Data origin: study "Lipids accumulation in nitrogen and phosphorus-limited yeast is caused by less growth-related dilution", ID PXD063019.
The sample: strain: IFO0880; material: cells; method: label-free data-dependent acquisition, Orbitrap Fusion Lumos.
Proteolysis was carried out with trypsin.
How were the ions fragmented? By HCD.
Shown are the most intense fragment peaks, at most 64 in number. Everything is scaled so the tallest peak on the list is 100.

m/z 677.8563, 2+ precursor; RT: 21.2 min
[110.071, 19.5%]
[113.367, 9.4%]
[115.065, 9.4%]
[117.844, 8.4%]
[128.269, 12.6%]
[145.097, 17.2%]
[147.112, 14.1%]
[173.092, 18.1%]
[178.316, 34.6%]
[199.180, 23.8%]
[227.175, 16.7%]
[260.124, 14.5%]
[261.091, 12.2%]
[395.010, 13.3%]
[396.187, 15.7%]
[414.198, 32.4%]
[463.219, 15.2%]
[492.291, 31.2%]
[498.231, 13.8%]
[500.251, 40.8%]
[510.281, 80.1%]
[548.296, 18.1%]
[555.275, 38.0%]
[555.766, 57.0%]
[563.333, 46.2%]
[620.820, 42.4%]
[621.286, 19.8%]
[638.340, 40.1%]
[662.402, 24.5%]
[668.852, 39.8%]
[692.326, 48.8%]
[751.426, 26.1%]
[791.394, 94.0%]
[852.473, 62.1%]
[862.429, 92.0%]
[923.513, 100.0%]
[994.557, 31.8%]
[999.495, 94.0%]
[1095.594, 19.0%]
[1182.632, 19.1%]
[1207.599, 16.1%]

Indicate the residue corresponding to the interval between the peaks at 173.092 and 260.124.
The gap equals 87.032 and corresponds to serine (S), which has a residue mass of 87.032.

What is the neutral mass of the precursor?
With 1.00728 as the proton mass, (m/z − 1.00728) × 2 = 1353.698 Da.

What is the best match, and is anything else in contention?
1. TASTAATLQPHTR 99%

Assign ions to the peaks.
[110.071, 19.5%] imm. H
[113.367, 9.4%] ?
[115.065, 9.4%] ?
[117.844, 8.4%] ?
[128.269, 12.6%] ?
[145.097, 17.2%] a2
[147.112, 14.1%] ?
[173.092, 18.1%] b2
[178.316, 34.6%] ?
[199.180, 23.8%] ?
[227.175, 16.7%] ?
[260.124, 14.5%] b3
[261.091, 12.2%] ?
[395.010, 13.3%] ?
[396.187, 15.7%] ?
[414.198, 32.4%] b5-H2O
[463.219, 15.2%] ?
[492.291, 31.2%] ?
[498.231, 13.8%] ?
[500.251, 40.8%] ?
[510.281, 80.1%] y4
[548.296, 18.1%] y10++
[555.275, 38.0%] ?
[555.766, 57.0%] ?
[563.333, 46.2%] ?
[620.820, 42.4%] ?
[621.286, 19.8%] ?
[638.340, 40.1%] y5
[662.402, 24.5%] ?
[668.852, 39.8%] parent-H2O++
[692.326, 48.8%] ?
[751.426, 26.1%] y6
[791.394, 94.0%] ?
[852.473, 62.1%] y7
[862.429, 92.0%] ?
[923.513, 100.0%] y8
[994.557, 31.8%] y9
[999.495, 94.0%] ?
[1095.594, 19.0%] y10
[1182.632, 19.1%] y11
[1207.599, 16.1%] ?
Another precursor seems to contribute: LLQHAVASANSDK [z=2] - y1 147.112, b2 227.175, y4 463.219, b5 563.333, y6 621.286, b6 662.402, y7 692.326, y8 791.394, y9 862.429, y10 999.495